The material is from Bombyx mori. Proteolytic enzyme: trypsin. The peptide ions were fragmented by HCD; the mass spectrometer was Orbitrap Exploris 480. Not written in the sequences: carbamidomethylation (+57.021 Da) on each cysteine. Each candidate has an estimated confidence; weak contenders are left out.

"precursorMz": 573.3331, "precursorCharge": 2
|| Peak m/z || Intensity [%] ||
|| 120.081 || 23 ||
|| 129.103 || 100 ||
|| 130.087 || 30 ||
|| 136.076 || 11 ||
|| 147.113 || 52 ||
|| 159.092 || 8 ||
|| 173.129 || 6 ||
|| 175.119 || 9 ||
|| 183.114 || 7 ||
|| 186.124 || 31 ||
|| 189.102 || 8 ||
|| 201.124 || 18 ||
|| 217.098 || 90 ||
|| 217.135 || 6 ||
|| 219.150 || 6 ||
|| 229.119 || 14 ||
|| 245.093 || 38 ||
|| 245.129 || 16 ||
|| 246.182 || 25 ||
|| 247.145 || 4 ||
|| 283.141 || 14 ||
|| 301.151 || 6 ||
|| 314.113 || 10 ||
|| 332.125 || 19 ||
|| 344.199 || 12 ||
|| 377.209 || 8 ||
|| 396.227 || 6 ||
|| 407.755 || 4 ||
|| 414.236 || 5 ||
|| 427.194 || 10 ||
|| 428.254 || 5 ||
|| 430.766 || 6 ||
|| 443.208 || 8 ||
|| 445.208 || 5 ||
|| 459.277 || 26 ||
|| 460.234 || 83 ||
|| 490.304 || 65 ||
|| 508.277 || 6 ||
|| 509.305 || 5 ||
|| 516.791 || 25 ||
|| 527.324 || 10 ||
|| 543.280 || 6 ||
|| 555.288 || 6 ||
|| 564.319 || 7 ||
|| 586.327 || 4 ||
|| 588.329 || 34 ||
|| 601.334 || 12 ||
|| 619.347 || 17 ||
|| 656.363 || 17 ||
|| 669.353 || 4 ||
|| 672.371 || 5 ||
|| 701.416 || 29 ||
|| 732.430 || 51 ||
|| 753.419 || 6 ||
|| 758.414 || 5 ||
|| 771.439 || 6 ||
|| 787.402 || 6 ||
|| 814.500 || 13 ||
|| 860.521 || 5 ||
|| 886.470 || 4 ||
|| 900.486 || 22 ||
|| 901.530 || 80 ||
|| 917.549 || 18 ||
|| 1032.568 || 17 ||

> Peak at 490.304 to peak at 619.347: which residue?
The two peaks differ by 129.043; this matches glutamate (E), residue mass 129.043.

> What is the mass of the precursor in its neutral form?
From (m/z − 1.00728) × 2 we get 1144.652 Da.

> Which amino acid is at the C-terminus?
K (lysine).

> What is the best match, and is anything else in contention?
  LDGKLEPFVK (confident)

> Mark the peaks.
129.103 → y1-H2O
490.304 → y4
147.113 → y1
732.430 → y6
186.124 → GK internal
130.087 → y1-NH3
459.277 → y8++
246.182 → y2
516.791 → y9++
120.081 → F immonium
900.486 → b8
917.549 → y8
201.124 → a2
656.363 → b6
619.347 → y5
1032.568 → y9
245.129 → PF internal
229.119 → b2
344.199 → PFV internal
601.334 → y5-H2O
527.324 → b5
377.209 → b7++
396.227 → b4-H2O
301.151 → DGK internal
430.766 → y7++
508.277 → y9-NH3++
219.150 → FV-CO internal
217.135 → PF-CO internal
753.419 → b7
414.236 → b4
509.305 → b5-H2O
428.254 → GKLE internal
860.521 → y7
247.145 → FV internal

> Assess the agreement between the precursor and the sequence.
Against the calculated m/z of 573.3319, the error is +2.1 ppm.

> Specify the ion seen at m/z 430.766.
It is y7++ at m/z 430.766: the last 7 residues (KLEPFVK), charge 2+.

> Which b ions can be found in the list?
b2, b4, b5, b6, b7 and b8.